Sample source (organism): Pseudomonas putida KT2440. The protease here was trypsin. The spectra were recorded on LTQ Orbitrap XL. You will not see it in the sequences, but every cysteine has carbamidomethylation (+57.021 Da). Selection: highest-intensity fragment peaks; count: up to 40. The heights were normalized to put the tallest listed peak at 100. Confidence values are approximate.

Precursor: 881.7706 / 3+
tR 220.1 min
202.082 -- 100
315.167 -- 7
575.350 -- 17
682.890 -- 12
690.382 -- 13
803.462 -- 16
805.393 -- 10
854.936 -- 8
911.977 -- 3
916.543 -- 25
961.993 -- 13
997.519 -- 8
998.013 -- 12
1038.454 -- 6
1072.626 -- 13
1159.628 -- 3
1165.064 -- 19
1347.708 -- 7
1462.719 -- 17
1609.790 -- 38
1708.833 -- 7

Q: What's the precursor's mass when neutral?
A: M = (m/z − 1.00728) × 3 = 2642.290 Da.

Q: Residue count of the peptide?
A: Length: 24 residues.

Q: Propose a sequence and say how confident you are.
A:
1. SNLGDYATLVFDCDGVLLDSNKVK (0.99)

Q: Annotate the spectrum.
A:
ion	m/z
b2	202.082
b3	315.167
y5	575.350
y6	690.382
y7	803.462
y14(2+)	805.393
y15(2+)	854.936
y8	916.543
y17(2+)	961.993
y18(2+)	997.519
y18(2+) iso1	998.013
y10	1072.626
y21(2+)	1165.064
y12	1347.708
y13	1462.719
y14	1609.790
y15	1708.833

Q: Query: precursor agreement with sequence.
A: Expected m/z 881.7705; deviation +0.1 ppm.

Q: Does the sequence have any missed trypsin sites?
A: Total missed: 1 (after K22).